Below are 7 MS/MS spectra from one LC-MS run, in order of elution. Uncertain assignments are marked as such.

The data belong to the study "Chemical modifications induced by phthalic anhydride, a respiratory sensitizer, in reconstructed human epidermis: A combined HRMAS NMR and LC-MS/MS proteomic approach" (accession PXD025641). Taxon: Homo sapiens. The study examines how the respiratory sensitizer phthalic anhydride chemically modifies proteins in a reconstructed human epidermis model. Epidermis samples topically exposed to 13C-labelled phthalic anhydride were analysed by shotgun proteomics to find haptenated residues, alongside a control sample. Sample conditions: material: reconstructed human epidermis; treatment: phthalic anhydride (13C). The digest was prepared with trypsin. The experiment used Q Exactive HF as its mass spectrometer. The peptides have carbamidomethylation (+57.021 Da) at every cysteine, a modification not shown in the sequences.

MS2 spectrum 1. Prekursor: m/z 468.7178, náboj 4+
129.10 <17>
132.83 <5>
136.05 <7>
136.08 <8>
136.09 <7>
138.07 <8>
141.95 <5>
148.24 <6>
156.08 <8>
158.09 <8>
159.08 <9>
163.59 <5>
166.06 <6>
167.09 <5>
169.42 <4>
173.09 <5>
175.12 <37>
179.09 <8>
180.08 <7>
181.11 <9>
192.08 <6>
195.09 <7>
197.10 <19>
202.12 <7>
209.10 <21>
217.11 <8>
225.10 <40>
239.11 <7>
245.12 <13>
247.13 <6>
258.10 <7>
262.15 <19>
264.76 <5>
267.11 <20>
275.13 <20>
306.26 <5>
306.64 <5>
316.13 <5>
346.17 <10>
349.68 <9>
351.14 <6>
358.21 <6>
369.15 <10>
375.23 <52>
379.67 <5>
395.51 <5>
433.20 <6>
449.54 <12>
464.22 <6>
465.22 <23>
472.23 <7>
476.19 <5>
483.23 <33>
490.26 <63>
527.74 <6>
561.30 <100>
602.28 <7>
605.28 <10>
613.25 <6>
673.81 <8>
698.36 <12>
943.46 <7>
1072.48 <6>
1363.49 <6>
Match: HSGSRHHEASSHADISR picked at isotope +1 [90%]
Theoretical neutral mass: 1869.8579 Da | Intensity explained: 65% | Species: Homo sapiens
Annotation: y1-NH3 (158.09), int(AS) (159.08), y1 (175.12), int(HA-CO) (181.11), a2 (197.10), int(HA) (209.10), b2 (225.10), int(HE-CO) (239.11), y2-NH3 (245.12), int(HH-CO) (247.13), y2 (262.15), int(HE) (267.11), int(HH) (275.13), y6^2 (349.68), b4-H2O (351.14), y3-NH3 (358.21), b4 (369.15), y3 (375.23), y12^3 (449.54), precursor-NH3^4 (464.22), y9^2 (472.23), y4 (490.26), y5 (561.30), y11^2 (605.28), y12^2 (673.81), y6 (698.36), y9 (943.46)

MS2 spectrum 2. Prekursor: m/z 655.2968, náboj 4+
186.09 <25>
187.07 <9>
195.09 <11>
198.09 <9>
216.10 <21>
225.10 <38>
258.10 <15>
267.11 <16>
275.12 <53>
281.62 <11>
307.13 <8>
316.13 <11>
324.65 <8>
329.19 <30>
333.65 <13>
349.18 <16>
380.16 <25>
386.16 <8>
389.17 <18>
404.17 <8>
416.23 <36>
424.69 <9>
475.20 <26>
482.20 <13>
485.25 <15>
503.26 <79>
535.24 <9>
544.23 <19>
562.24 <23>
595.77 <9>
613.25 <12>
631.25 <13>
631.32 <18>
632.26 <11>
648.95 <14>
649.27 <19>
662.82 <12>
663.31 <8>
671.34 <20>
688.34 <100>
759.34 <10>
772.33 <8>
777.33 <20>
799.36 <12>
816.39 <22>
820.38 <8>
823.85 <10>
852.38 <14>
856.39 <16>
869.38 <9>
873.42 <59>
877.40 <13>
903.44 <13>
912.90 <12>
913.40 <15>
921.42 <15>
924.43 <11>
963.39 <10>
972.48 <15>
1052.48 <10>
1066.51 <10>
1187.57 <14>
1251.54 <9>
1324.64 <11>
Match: HHEASSQADSSR(+0.98)HSQVGQGQSSGPR [90%]
Theoretical neutral mass: 2617.1614 Da | Precursor mass error: -1.3 ppm | Intensity explained: 77% | Species: Homo sapiens
Annotation: int(GQ) (186.09), int(AD) (187.07), int(SQ-H2O) (198.09), int(SQ) (216.10), int(HS) (225.10), int(HE) (267.11), b2 (275.12), b5^2 (281.62), b6-H2O^2 (316.13), y3 (329.19), b7-H2O^2 (380.16), b3-H2O (386.16), b7^2 (389.17), b3 (404.17), y4 (416.23), b8^2 (424.69), b4 (475.20), b9^2 (482.20), y5-H2O (485.25), y5 (503.26), b5-H2O (544.23), b5 (562.24), y6 (631.32), b6 (649.27), y13^2 (662.82), y7 (688.34), b7 (777.33), y8-NH3 (799.36), y8 (816.39), b15^2 (823.85), y9-NH3 (856.39), y9 (873.42), y17-NH3^2 (877.40), y18-NH3^2 (912.90), y18-NH3^2+i (913.40), y18^2 (921.42), b9 (963.39), y10 (972.48), y12 (1187.57), y13 (1324.64)

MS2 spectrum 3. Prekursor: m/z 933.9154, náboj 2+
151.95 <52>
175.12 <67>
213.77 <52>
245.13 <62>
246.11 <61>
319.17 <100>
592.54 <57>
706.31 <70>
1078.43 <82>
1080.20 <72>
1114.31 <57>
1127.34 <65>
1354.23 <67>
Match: SASRETRNEEQSGDGSR picked at isotope +1 [45%]; alternatively SASRETRN(+0.98)EEQSGDGSR [30%]
The 1 Da shift has two readings: isotope or deamidation.
Annotation, taking the likeliest candidate: y1 (175.12), y2-NH3 (245.13), b3 (246.11), y3 (319.17), y7 (706.31), y10 (1078.43)

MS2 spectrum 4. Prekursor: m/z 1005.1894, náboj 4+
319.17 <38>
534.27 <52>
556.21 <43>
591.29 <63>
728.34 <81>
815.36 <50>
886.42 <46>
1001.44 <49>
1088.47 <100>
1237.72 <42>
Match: QGSYHEQSVDRSGHSGSHHSHTTSQGRSDASHGQSGSR picked at isotope +2 [20%]; alternatively QGSYHEQSVDRSGHSGSHHSHTTSQ(+0.98)GRSDASHGQSGSR picked at isotope +1 [15%]; alternatively QGSYHEQ(+0.98)SVDRSGHSGSHHSHTTSQGRSDASHGQSGSR picked at isotope +1 [15%]; alternatively Q(+0.98)GSYHEQSVDRSGHSGSHHSHTTSQGRSDASHGQSGSR picked at isotope +1 [5%]
The 1 Da shift has two readings: isotope or deamidation.
Annotation, taking the likeliest candidate: y3 (319.17), y5 (534.27), b5-NH3 (556.21), y6 (591.29), y7 (728.34), y8 (815.36), y9 (886.42), y10 (1001.44), y11 (1088.47)

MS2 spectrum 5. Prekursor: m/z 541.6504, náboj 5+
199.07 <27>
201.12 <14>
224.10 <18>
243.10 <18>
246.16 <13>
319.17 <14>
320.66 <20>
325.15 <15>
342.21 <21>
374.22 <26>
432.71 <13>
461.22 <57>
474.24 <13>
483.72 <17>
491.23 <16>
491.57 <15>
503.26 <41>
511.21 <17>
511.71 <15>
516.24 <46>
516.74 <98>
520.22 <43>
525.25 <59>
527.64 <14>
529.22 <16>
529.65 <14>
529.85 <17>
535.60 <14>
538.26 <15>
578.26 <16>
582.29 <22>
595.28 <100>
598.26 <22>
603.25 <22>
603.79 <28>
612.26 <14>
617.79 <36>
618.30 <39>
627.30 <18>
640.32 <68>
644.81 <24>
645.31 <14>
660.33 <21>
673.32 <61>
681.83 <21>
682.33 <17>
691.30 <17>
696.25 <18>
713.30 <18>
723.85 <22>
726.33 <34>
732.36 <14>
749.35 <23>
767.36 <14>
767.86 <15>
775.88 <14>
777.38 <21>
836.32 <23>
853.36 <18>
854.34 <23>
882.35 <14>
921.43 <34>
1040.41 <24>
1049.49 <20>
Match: QSESSHGWTGPSTGVR(+0.98)QGSHHEQAR [90%]
Theoretical neutral mass: 2703.2134 Da | Precursor mass error: +0.8 ppm | Intensity explained: 61% | Species: Homo sapiens
Annotation: b2-NH3 (199.07), y2 (246.16), y5^2 (320.66), y3 (374.22), y7^2 (432.71), y8^2 (461.22), y4 (503.26), y9-H2O^2 (516.24), y9-NH3^2 (516.74), b10-H2O^2 (520.22), y9^2 (525.25), b10^2 (529.22), b17^3 (595.28), y10^2 (603.79), b12-H2O^2 (612.26), y5 (640.32), y11-NH3^2 (644.81), y12-NH3^2 (673.32), y12^2 (681.83), b14-H2O^2 (691.30), b7-NH3 (696.25), y13-NH3^2 (723.85), y13^2 (732.36), y14-NH3^2 (767.36), y14-NH3^2+i (767.86), y14^2 (775.88), y6 (777.38), b8-NH3 (882.35), y8 (921.43), b10-NH3 (1040.41), y9 (1049.49)

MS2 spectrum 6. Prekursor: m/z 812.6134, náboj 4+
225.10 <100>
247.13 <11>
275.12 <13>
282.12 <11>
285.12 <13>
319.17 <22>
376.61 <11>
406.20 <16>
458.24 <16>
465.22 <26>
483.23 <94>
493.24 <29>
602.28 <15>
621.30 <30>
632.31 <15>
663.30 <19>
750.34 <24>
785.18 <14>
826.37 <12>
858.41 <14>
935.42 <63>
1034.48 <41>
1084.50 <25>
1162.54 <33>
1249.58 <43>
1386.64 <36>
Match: HSGSRHHEAASWADSSRHSQVGQEQSSGSR picked at isotope +2 [80%]; alternatively HSGSRHHEAASWADSSRHSQ(+0.98)VGQEQSSGSR picked at isotope +1 [10%]
The 1 Da shift has two readings: isotope or deamidation.
Species: Homo sapiens
Annotation, taking the likeliest candidate: b2 (225.10), int(HH-CO) (247.13), int(HH) (275.12), b3 (282.12), y3 (319.17), y4 (406.20), y5 (493.24), y6 (621.30), b12-H2O^2 (663.30), y7 (750.34), y9 (935.42), y10 (1034.48), y11 (1162.54), y12 (1249.58), y13 (1386.64)

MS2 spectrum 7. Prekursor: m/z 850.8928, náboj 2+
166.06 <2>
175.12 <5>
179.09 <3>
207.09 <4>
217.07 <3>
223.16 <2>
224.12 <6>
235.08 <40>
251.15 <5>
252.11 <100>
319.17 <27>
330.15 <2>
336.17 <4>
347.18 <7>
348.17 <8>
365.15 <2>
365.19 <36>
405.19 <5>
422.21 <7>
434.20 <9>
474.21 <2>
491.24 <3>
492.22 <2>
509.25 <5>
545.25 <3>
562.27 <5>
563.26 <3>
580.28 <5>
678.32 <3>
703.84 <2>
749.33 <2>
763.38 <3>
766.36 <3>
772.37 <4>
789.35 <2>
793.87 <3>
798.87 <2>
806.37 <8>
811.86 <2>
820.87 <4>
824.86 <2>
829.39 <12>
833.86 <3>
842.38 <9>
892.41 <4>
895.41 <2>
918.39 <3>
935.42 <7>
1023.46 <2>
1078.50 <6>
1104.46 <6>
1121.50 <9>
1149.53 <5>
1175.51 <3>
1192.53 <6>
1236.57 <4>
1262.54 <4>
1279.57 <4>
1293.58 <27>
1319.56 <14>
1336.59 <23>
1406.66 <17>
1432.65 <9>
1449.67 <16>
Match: NHLGSAWEQSR(+0.98)DGSR [90%]
Theoretical neutral mass: 1699.7663 Da | Precursor mass error: +2.8 ppm | Intensity explained: 77% | Species: Homo sapiens
Annotation: y1 (175.12), int(HL-CO) (223.16), a2 (224.12), b2-NH3 (235.08), int(HL) (251.15), b2 (252.11), y3 (319.17), b3-H2O (347.18), b3-NH3 (348.17), b3 (365.19), b4-NH3 (405.19), b4 (422.21), y4 (434.20), b5-H2O (491.24), b5-NH3 (492.22), b5 (509.25), b6-H2O (562.27), b6-NH3 (563.26), b6 (580.28), y6 (678.32), b7-NH3 (749.33), b7 (766.36), y7-NH3 (789.35), y14^2 (793.87), y7 (806.37), precursor-NH3^2 (842.38), b8 (895.41), y8-NH3 (918.39), y8 (935.42), b9 (1023.46), y9-NH3 (1104.46), y9 (1121.50), y10-NH3 (1175.51), y10 (1192.53), y11-NH3 (1262.54), y11 (1279.57), y12-NH3 (1319.56), y12 (1336.59), y13-NH3 (1432.65), y13 (1449.67)